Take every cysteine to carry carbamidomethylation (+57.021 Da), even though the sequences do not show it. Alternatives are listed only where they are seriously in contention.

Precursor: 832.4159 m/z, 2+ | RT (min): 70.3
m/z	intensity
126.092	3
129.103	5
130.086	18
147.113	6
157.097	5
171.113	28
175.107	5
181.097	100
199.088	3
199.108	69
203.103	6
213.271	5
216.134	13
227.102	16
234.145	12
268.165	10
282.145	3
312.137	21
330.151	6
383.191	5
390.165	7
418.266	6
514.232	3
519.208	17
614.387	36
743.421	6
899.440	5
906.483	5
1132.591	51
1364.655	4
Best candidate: TTPTMPEYEPVALSK
Conf.: 0.99
Molecular formula: C74H118N16O25S; Calculated monoisotopic mass: 1662.8175 Da; Precursor mass error: -0.1 ppm; Matched intensity: 50%; Bond coverage: 8 of 14; Stretches of unproven order: P3-M5, P6-E7, P10-V11, A12-L13
Peak identities: y1-H2O at 129.103; y1-NH3 at 130.086; y1 at 147.113; a2 at 175.107; b2 at 203.103; y2-H2O at 216.134; y2 at 234.145; internal PVA at 268.165; b3-H2O at 282.145; internal PTM-H2O at 312.137; internal PTM at 330.151; b4-H2O at 383.191; internal PEY at 390.165; y4 at 418.266; b5-H2O at 514.232; internal PEYE at 519.208; y6 at 614.387; y7 at 743.421; y8 at 906.483; y10 at 1132.591

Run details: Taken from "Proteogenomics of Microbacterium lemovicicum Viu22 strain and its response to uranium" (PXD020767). This sample is of Microbacterium sp. LEw-1055 origin. Shotgun proteomics of the bacterium Microbacterium lemovicicum Viu22 exposed to 10 µM uranyl nitrate versus an untreated control, sampled at 30 min, 4 h and 24 h. Proteins were identified against a database derived from the strain's complete genome. Sample details: strain: Viu22. Proteins were subjected to digestion with trypsin. The measurements were made on Q Exactive HF.